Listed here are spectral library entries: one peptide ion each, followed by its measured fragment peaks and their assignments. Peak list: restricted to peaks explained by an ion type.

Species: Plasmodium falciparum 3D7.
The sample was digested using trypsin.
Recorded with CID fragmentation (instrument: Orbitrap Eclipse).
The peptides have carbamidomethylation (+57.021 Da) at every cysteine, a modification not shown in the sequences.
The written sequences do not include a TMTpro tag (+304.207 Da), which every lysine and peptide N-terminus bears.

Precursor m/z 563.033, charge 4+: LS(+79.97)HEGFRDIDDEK
281.680 5 y2-H2O^2
305.215 5 tag ion
312.694 29 b3-H3PO4^2
361.682 3 b3^2
377.215 43 b4-H3PO4^2
390.305 3 a1
405.726 8 b5-H3PO4^2
418.300 10 b1
426.204 6 b4^2
451.321 72 y1
487.321 14 b2-H3PO4
580.364 34 y2
600.271 10 b12^3
614.825 4 b8-H3PO4^2
624.380 11 b3-H3PO4
671.358 13 y8^2
677.380 2 y3-H2O
690.859 10 y9-H2O^2
695.391 24 y3
699.864 100 y9^2
728.880 19 b10-H3PO4^2
755.381 19 y10-H2O^2
764.385 71 y10^2
777.875 5 b10^2
786.393 31 b11-H3PO4^2
810.419 3 y4
835.381 3 b11^2
850.916 5 b12-H3PO4^2
923.502 3 y5
Estimated probability: 0.99

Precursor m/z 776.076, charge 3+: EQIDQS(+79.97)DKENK
434.259 17 b1
451.321 41 y1
563.859 100 y4^2
621.372 30 y5^2
694.407 14 y3
719.912 48 y7-H3PO4^2
759.899 15 y7-H2O^2
760.389 42 y7-NH3^2
790.428 96 b4
832.446 22 b9-H3PO4^2
889.474 20 b10-H3PO4^2
987.510 25 b6-H3PO4
1102.536 33 b7-H3PO4
1200.516 22 b7
Estimated probability: 0.99